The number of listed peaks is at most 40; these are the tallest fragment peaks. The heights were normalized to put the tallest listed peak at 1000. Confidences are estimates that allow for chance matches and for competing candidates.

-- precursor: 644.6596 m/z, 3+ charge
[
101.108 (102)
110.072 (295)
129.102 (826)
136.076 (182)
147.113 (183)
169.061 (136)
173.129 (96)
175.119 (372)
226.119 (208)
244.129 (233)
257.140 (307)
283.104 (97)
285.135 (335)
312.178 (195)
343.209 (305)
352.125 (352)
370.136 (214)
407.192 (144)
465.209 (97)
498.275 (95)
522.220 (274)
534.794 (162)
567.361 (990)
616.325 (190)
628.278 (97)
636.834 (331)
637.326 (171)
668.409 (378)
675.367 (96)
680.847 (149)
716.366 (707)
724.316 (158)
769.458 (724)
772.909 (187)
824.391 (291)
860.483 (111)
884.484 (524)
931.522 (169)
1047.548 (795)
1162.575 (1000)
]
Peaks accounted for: 147.113 (y1 +K), 675.367 (y6), 860.483 (y7 +K[Carbamidomethyl]), 931.522 (y8 +A), 534.794 (y9++ +H), 616.325 (y10++ +Y), 680.847 (y11++ +E), 716.366 (y12++ +A), 772.909 (y13++ +L), 129.102 (y1-H2O), 169.061 (b2-H2O), 283.104 (b4-H2O), 370.136 (b5-H2O), 101.108 (immonium K), 110.072 (immonium H), 136.076 (immonium Y)
Candidate: EGGGSLAEYHAK[Carbamidomethyl]ASEQLK
How sure: good
PTMs: carbamidomethylation on K12
Formula: C82H130N24O30
Organism: Bos taurus
Neutral mass: 1930.957 Da
Stretches of unproven order: E1-S5, A13-L17

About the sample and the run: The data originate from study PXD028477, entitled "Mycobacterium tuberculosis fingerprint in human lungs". The study covers Homo sapiens and Mycobacterium tuberculosis H37Rv. Enzyme used for proteolysis: trypsin. Spectra from Q Exactive HF-X.